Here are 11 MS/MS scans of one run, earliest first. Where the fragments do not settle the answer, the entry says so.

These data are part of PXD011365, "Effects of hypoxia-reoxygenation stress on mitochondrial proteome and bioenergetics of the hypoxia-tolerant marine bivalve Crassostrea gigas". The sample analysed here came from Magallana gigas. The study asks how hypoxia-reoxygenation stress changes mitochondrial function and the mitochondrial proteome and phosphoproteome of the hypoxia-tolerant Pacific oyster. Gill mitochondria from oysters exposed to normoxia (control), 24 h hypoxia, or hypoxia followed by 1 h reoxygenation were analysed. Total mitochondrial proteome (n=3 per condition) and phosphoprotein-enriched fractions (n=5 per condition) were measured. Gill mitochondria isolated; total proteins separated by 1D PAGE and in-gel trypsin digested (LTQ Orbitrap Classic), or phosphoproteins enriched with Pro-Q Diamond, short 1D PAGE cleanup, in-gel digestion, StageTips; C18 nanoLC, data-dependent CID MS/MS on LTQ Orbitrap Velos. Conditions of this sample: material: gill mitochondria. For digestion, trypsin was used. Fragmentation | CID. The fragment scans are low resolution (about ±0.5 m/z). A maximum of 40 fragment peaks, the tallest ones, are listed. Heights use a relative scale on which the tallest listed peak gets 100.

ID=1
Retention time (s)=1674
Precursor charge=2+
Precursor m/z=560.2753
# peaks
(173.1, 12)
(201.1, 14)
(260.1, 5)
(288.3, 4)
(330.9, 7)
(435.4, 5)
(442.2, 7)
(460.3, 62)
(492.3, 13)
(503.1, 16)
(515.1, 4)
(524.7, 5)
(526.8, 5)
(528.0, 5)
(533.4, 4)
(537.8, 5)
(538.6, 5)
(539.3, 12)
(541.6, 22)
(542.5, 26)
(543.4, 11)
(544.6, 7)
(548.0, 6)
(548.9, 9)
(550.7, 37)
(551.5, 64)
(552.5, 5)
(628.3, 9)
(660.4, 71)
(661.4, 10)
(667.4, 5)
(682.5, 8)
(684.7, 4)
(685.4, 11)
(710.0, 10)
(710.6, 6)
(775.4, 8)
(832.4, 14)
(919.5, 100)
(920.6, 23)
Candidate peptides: {"SISGDPAGPYR": 0.99}
Formula: C48H74N14O17
Peak identities:
435.4	y3
492.3	y4
660.4	y6
330.9	y6^2
775.4	y7
832.4	y8
919.5	y9
201.1	b2
288.3	b3
628.3	b7
685.4	b8
442.2	b5-H2O
539.3	b6-H2O
667.4	b8-H2O
173.1	a2
260.1	a3
460.3	b5 or y9^2
551.5	precursor-H2O^2
661.4	y6 isotope
920.6	y9 isotope

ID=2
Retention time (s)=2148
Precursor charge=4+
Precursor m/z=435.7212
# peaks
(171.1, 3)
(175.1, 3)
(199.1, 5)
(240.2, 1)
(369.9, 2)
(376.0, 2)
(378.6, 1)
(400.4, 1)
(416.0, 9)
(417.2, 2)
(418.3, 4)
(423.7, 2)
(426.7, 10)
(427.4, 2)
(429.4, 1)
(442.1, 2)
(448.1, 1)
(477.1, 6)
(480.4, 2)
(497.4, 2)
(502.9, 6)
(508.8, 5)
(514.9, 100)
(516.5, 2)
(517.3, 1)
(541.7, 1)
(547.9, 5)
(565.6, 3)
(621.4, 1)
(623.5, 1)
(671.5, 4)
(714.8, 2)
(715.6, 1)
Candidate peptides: {"VVLSTDEHEYTKYR": 0.90}
Formula: C77H118N20O26
Peak identities:
175.1	y1
376.0	y8^3
671.5	y10^2
477.1	y11^3
514.9	y12^3
547.9	y13^3
199.1	b2
171.1	a2

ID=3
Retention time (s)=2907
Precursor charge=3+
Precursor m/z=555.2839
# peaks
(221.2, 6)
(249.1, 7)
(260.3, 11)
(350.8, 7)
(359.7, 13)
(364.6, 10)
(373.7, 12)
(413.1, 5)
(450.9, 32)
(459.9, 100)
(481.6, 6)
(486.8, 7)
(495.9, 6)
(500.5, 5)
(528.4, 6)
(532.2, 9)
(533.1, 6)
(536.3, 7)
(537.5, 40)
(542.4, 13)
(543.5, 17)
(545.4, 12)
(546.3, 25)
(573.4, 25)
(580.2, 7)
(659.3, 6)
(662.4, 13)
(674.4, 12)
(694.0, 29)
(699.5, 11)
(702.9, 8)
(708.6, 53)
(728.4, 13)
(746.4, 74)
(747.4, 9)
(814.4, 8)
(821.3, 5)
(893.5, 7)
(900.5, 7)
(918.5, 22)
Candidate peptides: {"TFSSHSVPFTPTDLK": 0.90}
Formula: C76H114N18O24
Peak identities:
260.3	y2
573.4	y5
674.4	y6
918.5	y8
459.9	y8^2
708.6	y13^2
249.1	b2
746.4	b7
373.7	b7^2
495.9	b9^2
546.3	b10^2
702.9	b13^2
900.5	y8-H2O
450.9	y8-H2O^2
699.5	y13-H2O^2
728.4	b7-H2O
486.8	b9-H2O^2
537.5	b10-H2O^2
694.0	b13-H2O^2
221.2	a2
747.4	b7 isotope

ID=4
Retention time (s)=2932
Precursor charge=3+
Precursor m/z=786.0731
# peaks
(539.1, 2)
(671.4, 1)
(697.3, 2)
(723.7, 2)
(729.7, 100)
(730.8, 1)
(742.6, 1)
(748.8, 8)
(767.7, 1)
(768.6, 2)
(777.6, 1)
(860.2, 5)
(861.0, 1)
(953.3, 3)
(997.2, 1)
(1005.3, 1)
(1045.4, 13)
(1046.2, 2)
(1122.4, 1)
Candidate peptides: {"IGPPSGEPIDTTDSGVKAYGPGLK": 0.90}
Formula: C104H166N26O36
Peak identities:
860.2	y17^2
953.3	y19^2
1045.4	y21^2
729.7	y22^3
748.8	y23^3

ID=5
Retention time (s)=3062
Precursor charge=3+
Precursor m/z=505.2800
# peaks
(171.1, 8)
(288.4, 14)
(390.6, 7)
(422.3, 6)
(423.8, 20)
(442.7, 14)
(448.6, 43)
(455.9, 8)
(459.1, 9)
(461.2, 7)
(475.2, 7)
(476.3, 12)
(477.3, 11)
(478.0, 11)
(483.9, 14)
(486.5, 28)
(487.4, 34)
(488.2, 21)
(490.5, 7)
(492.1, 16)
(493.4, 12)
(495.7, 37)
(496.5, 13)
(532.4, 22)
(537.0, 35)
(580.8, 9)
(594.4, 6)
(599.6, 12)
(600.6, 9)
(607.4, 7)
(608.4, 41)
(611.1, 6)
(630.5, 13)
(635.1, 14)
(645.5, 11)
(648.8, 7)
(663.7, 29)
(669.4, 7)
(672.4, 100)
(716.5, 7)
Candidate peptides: {"GLQEKLEALNEAAK": 0.99}
Formula: C65H112N18O23
Peak identities:
532.4	y5
645.5	y6
716.5	y7
608.4	y11^2
672.4	y12^2
448.6	y12^3
486.5	y13^3
171.1	b2
669.4	b6
492.1	b9^2
648.8	b12^2

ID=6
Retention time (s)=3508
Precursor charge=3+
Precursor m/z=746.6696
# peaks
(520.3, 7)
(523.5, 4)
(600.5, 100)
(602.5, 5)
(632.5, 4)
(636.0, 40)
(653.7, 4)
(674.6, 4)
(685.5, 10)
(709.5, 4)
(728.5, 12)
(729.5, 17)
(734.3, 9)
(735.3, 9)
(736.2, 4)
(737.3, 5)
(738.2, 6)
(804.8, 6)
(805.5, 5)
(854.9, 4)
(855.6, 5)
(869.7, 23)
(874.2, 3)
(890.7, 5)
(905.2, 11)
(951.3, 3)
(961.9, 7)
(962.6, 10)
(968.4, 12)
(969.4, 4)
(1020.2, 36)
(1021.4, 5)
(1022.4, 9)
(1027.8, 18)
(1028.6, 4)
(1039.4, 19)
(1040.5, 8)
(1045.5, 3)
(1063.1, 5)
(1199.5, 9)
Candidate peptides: {"QSLYNQSFAPGPYDNFSM(ox)R": 0.90}
Formula: C99H140N26O32S
Peak identities:
1045.5	y8
1199.5	y10
600.5	y10^2
636.0	y11^2
709.5	y12^2
734.3	b6
968.4	b8
1039.4	b9
520.3	b9^2
951.3	b8-NH3
1022.4	b9-NH3
969.4	b8 isotope
1040.5	b9 isotope

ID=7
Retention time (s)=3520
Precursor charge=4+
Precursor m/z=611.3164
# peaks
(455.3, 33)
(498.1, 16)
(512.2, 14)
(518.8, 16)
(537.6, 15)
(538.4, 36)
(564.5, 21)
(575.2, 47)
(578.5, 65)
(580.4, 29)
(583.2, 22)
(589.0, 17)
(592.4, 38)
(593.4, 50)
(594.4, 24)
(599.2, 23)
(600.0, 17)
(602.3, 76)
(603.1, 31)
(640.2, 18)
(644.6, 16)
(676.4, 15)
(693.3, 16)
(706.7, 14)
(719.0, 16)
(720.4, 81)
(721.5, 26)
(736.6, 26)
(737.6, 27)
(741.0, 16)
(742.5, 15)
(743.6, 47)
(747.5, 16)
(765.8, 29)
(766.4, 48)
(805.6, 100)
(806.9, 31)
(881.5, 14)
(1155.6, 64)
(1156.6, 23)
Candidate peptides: {"TIEDIAAERGVPVEEIQDTSAAK": 0.90}
Formula: C103H172N28O40
Peak identities:
592.4	y6
720.4	y7
644.6	y12^2
743.6	y21^3
1155.6	b11
578.5	b11^2
676.4	b13^2
741.0	b14^2
805.6	b15^2
721.5	y7 isotope
1156.6	b11 isotope

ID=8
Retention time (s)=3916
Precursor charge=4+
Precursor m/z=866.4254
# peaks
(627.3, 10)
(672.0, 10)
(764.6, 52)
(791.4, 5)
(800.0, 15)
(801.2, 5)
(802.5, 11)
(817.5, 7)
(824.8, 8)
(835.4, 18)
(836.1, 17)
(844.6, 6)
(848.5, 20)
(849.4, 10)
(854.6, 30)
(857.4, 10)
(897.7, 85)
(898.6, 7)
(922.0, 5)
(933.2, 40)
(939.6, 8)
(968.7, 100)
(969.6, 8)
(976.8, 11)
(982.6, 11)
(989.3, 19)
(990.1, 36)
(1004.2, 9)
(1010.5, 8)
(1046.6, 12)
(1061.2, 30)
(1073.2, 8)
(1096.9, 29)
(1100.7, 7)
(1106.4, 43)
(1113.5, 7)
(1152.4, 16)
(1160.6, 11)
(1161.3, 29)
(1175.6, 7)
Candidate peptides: {"EFIQPASQLVSAANAAAPTVGDQAASM(ox)NM(ox)NQAVK": 0.60, "none of these": 0.40}
Peak identities:
897.7	y17^2
933.2	y18^2
968.7	y19^2
1004.2	y20^2
1061.2	y21^2
1096.9	y22^2
1175.6	y24^2
1113.5	b10
672.0	b13^2
764.6	b15^2
835.4	b17^2
802.5	y7-H2O
1160.6	b24-H2O^2

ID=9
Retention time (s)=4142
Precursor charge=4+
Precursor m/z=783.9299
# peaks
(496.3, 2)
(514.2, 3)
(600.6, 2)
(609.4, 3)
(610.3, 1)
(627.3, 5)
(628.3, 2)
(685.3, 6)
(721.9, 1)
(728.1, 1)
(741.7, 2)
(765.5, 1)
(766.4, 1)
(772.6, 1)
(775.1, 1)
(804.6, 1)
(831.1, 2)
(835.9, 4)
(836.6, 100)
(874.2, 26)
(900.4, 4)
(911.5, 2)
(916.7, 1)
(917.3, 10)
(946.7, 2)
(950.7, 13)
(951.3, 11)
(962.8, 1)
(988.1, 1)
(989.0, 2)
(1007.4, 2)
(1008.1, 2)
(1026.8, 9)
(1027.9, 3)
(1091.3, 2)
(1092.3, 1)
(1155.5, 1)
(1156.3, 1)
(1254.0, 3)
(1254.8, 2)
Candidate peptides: {"IGITEIPVEEPGVPFKLTVTGQPDPEKNK": 0.90}
Formula: C142H230N34O45
Peak identities:
900.4	y16^2
1026.8	y19^2
1254.0	y23^2
836.6	y23^3
874.2	y24^3
917.3	y25^3
950.7	y26^3
1007.4	y28^3
514.2	b5
627.3	b6
496.3	b5-H2O
609.4	b6-H2O
610.3	b6-H2O isotope
628.3	b6 isotope

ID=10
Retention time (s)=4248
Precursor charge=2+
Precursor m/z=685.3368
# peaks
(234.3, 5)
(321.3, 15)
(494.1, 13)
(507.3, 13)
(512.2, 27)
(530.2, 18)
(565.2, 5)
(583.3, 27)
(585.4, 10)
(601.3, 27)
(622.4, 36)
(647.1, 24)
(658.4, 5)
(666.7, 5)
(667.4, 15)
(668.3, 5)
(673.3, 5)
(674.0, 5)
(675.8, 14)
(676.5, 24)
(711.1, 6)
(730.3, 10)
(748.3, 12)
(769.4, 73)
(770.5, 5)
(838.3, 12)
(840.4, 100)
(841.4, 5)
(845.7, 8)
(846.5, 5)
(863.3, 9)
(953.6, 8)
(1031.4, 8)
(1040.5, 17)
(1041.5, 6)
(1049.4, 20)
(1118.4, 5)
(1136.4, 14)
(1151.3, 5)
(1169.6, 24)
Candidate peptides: {"SIESLAFDWSSK": 0.99}
Formula: C62H92N14O21
Peak identities:
234.3	y2
321.3	y3
507.3	y4
622.4	y5
769.4	y6
840.4	y7
953.6	y8
1040.5	y9
1169.6	y10
585.4	y10^2
530.2	b5
601.3	b6
748.3	b7
863.3	b8
1049.4	b9
1136.4	b10
1151.3	y10-H2O
512.2	b5-H2O
583.3	b6-H2O
730.3	b7-H2O
1031.4	b9-H2O
1118.4	b10-H2O
676.5	precursor-H2O^2
770.5	y6 isotope
841.4	y7 isotope
1041.5	y9 isotope

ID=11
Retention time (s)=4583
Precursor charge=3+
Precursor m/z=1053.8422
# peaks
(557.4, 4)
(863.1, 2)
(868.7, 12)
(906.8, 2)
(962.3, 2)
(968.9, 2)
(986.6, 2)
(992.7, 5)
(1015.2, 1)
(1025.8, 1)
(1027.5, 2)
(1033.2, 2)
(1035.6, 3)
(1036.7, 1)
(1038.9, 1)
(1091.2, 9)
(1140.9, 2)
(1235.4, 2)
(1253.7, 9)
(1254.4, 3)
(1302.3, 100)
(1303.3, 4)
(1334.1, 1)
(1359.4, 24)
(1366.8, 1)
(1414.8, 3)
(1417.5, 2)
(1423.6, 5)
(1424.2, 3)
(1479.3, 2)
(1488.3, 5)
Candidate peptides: {"AIEENPPEVMIELFDYDKFGSNEFLGR": 0.90}
Formula: C143H211N33O46S
Peak identities:
1091.2	y18^2
1253.7	y21^2
1302.3	y22^2
868.7	y22^3
1359.4	y23^2
906.8	y23^3
1423.6	y24^2
1488.3	y25^2
992.7	y25^3
557.4	b5